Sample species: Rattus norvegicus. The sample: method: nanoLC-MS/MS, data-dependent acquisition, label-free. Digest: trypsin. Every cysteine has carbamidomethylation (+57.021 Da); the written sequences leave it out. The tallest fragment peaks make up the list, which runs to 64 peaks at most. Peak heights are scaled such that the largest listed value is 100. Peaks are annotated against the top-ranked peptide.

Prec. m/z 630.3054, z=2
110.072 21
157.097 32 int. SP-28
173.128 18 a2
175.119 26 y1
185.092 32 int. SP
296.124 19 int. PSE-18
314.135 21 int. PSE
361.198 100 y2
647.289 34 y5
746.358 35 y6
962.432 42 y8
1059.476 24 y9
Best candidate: ISPSEVNGDWR
Certainty: 0.99
Could also be: nothing close
Mods: none; Monoisotopic mass: 1258.5942 Da; Bond coverage: 6 of 10; Source protein: Odorant-binding protein (Obp1f, P08937); Protein's organism: Rattus norvegicus